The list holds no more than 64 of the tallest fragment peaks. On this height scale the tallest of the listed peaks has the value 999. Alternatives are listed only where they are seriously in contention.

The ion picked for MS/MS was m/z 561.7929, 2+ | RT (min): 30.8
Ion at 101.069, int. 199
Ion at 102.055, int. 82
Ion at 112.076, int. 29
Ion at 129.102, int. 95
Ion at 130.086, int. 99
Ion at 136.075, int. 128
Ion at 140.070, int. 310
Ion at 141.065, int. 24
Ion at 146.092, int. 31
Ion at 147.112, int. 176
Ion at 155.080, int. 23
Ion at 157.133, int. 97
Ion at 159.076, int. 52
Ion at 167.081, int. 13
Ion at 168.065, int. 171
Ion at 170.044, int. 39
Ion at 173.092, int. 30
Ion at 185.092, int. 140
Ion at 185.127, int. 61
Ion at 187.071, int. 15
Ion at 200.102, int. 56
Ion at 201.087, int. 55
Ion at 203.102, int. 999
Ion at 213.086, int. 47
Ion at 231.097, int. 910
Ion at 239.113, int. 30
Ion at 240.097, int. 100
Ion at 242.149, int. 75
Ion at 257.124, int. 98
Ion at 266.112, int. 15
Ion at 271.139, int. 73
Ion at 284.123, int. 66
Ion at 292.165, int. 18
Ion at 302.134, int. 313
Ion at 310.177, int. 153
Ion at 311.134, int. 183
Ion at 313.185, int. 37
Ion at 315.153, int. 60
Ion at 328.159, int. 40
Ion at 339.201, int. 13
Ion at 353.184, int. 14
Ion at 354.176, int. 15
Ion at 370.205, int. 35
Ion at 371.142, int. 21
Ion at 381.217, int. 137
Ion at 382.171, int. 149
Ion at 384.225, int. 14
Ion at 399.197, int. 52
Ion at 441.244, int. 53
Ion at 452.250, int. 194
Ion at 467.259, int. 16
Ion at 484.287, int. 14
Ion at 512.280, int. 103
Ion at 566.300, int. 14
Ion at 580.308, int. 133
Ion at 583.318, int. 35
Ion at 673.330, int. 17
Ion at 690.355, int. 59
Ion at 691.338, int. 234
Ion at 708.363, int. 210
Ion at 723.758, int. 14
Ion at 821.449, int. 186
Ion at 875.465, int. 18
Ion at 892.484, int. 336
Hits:
* TEALQQAAYK | 99%
Formula: C49H79N13O17; Calculated monoisotopic mass: 1121.5717 Da; Precursor mass error: -0.4 ppm; Cleavages seen: 7 of 9; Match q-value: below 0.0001; Precursor neutral mass: 1121.571 Da; Order taken from the database: T1-E2
Labelled peaks: 101.069: immonium Q; 102.055: immonium E; 129.102: y(1)-H2O; 130.086: y(1)-NH3; 136.075: immonium Y; 147.112: y(1); 157.133: AL-CO internal; 173.092: EA-CO internal; 185.127: AL internal; 200.102: QA internal; 201.087: EA internal; 203.102: a(2); 213.086: b(2)-H2O; 231.097: b(2); 242.149: LQ internal; 257.124: QQ internal; 271.139: QAA internal; 284.123: b(3)-H2O; 292.165: y(2)-H2O; 302.134: b(3); 310.177: y(2); 313.185: ALQ internal; 328.159: QQA internal; 370.205: LQQ internal; 399.197: QQAA internal; 441.244: ALQQ internal; 452.250: y(4); 580.308: y(5); 691.338: y(6)-NH3; 708.363: y(6); 821.449: y(7); 875.465: y(8)-NH3; 892.484: y(8)

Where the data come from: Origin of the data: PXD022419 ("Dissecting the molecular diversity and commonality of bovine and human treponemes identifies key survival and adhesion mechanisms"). Conditions of this sample: material: cell pellet. Enzymatic digestion was performed using trypsin. Acquisition instrument: Q Exactive.